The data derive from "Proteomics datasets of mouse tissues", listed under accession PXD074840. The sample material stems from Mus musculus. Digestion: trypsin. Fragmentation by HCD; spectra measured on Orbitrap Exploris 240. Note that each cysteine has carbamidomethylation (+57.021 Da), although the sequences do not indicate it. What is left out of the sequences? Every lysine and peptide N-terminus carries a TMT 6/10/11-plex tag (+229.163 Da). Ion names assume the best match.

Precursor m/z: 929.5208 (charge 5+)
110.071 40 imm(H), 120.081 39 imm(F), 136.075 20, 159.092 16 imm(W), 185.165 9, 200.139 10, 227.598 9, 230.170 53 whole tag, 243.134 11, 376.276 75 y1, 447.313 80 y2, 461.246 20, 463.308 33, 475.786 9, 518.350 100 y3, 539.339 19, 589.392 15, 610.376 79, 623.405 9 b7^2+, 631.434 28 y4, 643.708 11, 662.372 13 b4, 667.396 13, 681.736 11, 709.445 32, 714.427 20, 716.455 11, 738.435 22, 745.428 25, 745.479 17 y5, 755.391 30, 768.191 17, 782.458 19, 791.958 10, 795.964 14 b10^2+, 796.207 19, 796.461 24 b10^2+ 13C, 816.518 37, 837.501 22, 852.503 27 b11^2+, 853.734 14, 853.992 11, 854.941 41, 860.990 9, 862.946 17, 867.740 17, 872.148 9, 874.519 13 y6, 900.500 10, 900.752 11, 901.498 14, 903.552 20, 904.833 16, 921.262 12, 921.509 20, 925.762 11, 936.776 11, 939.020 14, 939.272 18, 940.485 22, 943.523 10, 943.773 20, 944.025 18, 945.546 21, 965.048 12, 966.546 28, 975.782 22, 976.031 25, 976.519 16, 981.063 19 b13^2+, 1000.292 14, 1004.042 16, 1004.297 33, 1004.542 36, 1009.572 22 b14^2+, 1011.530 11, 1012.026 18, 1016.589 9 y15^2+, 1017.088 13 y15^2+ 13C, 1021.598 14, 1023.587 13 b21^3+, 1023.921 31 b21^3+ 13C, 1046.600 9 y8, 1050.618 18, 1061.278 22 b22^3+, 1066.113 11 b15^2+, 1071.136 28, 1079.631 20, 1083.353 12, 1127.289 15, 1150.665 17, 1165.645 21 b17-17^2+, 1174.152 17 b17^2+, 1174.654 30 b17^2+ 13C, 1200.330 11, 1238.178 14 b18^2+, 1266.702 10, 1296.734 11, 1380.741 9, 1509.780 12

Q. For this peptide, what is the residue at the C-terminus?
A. Lysine, K.

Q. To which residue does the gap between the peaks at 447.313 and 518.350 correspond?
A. The residue mass of alanine (A) is 71.037, which matches the gap of 71.037.

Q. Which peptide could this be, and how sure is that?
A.
- FGLDLKLEDTLWAGLTDQHVKLPMGMTAENLAAK	99%

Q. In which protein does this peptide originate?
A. 3-ketoacyl-CoA thiolase, mitochondrial (Acaa2, Q8BWT1), residues 138 to 171.